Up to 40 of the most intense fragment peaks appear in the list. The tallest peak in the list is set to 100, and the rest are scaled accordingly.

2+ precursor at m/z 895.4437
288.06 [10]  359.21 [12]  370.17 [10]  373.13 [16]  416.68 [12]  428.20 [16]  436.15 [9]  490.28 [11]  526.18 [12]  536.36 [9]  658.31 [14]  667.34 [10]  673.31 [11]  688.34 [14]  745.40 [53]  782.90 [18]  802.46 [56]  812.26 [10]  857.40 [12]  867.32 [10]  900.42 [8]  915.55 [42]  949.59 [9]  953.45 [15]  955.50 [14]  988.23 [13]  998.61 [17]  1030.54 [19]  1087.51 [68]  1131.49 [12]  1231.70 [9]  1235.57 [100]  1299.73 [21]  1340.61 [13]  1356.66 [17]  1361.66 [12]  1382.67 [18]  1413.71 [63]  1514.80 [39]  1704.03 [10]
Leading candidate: FQTGGPDGDLGSNE(me)LLR [80%]; something else [20%]
Peak annotations: {"1087.51": "y10", "1413.71": "y14", "802.46": "y7", "745.40": "y6", "915.55": "y8", "1514.80": "y15", "1299.73": "y12", "1030.54": "y9", "1356.66": "y13", "658.31": "y5", "359.21": "b3-18", "857.40": "b9-18", "288.06": "y2"}

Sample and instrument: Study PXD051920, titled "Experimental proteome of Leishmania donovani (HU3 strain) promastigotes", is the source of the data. Source organism: Leishmania donovani. Experimental condition: strain: HU3; material: promastigote cells; time: mid-logarithmic growth phase; medium: RPMI with 10% fetal bovine serum and hemin. Proteins were digested with trypsin. Spectra were acquired on LTQ Orbitrap Velos. Fragment tolerance: 0.5 m/z.